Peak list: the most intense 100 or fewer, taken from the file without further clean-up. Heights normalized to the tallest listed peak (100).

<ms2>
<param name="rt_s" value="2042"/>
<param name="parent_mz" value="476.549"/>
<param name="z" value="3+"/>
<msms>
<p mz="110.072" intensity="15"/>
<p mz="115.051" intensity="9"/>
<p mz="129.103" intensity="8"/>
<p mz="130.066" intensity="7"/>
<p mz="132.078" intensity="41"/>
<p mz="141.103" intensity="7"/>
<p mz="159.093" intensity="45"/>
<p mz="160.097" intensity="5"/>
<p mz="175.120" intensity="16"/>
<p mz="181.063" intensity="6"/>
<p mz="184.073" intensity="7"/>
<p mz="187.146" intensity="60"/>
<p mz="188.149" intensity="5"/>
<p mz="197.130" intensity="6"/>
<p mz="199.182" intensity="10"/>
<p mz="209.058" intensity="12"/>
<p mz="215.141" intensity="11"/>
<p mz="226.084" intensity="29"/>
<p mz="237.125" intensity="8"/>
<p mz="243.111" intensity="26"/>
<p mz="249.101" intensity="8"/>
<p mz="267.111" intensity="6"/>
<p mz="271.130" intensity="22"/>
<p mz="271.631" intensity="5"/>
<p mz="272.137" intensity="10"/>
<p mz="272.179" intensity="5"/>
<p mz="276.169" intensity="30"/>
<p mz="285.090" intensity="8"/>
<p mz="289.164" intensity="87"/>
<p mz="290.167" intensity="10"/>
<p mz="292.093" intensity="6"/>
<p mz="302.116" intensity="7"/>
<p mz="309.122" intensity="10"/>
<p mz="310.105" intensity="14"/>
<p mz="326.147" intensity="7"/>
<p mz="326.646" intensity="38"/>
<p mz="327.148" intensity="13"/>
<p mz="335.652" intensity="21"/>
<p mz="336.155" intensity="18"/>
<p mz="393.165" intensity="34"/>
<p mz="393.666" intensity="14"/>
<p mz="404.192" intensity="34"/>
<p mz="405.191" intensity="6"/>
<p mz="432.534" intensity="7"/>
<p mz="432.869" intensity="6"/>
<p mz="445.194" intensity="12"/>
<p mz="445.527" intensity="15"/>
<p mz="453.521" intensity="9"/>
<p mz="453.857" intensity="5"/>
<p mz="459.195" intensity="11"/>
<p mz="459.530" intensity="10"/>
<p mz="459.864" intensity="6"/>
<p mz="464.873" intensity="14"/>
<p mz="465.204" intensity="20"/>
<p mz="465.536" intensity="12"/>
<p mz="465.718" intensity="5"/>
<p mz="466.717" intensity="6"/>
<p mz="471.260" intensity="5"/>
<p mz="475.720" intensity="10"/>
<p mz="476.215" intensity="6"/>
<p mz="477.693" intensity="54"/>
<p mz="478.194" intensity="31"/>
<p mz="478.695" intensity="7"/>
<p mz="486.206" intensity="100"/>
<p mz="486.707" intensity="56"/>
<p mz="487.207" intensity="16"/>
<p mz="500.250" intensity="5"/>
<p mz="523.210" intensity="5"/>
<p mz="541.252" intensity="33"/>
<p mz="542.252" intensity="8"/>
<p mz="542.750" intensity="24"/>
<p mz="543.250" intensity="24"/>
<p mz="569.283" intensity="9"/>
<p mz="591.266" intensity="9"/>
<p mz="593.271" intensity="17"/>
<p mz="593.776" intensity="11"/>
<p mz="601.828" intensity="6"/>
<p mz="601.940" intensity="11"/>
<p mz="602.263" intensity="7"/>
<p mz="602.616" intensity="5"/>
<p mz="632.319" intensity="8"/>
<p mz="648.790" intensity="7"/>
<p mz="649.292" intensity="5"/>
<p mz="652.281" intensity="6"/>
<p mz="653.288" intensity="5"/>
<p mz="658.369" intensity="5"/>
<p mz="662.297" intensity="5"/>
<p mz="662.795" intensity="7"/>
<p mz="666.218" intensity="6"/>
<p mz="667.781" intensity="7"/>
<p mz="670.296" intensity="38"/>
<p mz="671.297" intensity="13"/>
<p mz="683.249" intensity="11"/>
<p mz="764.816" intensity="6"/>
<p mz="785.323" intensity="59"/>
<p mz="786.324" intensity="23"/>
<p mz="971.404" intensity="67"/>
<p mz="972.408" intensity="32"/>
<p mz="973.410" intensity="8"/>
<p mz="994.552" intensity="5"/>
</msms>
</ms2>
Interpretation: NQTIWDEHDNR, confident
Mods: none
Theoretical neutral mass: 1426.6226 Da
Matched intensity: 66%
Backbone bonds with an ion: 9 of 10
From protein: Tektin-2 (TEKT2, Q9UIF3)
Location: 51-61
Protein's organism: Homo sapiens
Stretches of unproven order: N1-Q2
Fragment ions:
  486.206 y7++
  289.164 y2
  971.404 y7
  187.146 int TI-CO
  785.323 y6
  486.707 y7++ isotope
  159.093 imm. W
  326.646 y5-H2O++
  670.296 y5
  404.192 y3
  393.165 y6++
  541.252 y4
  972.408 y7 isotope
  226.084 b2-NH3
  243.111 b2
  543.250 y8++ isotope
  542.750 y8++
  786.324 y6 isotope
  271.130 y4++
  335.652 y5++
  336.155 y5++ isotope
  593.271 y9++
  175.120 y1
  487.207 y7++ 2nd isotope
  110.072 imm. H
  393.666 y6++ isotope
  327.148 y5-H2O++ isotope
  671.297 y5 isotope
  215.141 int TI
  593.776 y9++ isotope
  272.137 y2-NH3
  290.167 y2 isotope
  249.101 int EH-H2O
  542.252 y4 isotope
  973.410 y7 2nd isotope
  648.790 y10-NH3++
  326.147 b3-H2O
  302.116 int WD
  652.281 y5-H2O
  197.130 int TI-H2O
  267.111 int EH
  653.288 y5-H2O isotope
  271.631 y4++ isotope
  649.292 y10-NH3++ isotope
  160.097 imm. W isotope
  188.149 int TI-CO isotope

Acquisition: In terms of species, the sample is from Homo sapiens. Tandem mass spectra were obtained by HCD.